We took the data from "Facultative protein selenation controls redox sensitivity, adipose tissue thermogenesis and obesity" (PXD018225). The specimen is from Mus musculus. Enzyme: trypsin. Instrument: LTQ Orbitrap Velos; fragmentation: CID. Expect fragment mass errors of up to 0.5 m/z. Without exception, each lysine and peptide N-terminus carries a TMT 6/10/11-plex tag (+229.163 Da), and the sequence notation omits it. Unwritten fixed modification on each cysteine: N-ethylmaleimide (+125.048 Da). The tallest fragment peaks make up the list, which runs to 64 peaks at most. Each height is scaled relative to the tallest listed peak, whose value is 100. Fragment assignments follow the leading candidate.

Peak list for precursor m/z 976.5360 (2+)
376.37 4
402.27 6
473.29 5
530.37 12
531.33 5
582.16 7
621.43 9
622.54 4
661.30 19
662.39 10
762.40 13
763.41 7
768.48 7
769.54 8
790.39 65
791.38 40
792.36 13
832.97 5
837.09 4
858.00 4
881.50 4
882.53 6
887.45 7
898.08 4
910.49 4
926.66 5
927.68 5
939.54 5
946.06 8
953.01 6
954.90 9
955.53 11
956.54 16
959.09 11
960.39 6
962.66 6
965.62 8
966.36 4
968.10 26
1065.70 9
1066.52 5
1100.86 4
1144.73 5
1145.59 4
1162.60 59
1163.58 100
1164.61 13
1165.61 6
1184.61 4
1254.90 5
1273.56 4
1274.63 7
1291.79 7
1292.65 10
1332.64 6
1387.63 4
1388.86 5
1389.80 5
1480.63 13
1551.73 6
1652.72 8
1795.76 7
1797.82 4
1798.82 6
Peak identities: y_1 = 376.37 | y_4 = 621.43 | y_5 = 768.48 | y_6 = 881.50 | y_8 = 1065.70 | y_9 = 1162.60 | y_10 = 1291.79 | b_2 = 402.27 | b_3 = 473.29 | b_4 = 530.37 | b_5 = 661.30 | b_6 = 790.39 | b_7 = 887.45 | b_10 = 1184.61 | b_12 = 1388.86 | y_9-H2O = 1144.73 | y_10-H2O = 1273.56 | y_10-NH3 = 1274.63 | b_8-H2O = 966.36 | a_6 = 762.40 | a_8 = 956.54 | b_4+i = 531.33 | y_4+i = 622.54 | b_5+i = 662.39 | b_6+i = 791.38 | y_8+i = 1066.52 | b_12+i = 1389.80
Candidate: ATAGMEPPSLFGSTK, near certain, 99%
PTMs: only the fixed ones; Chemical formula: C81[13C]8H144N18[15N]2O26S; Bond coverage: 11 of 14; Measured neutral mass: 1951.057 Da; Stretches of unproven order: A1-T2, P8-S9, S13-T14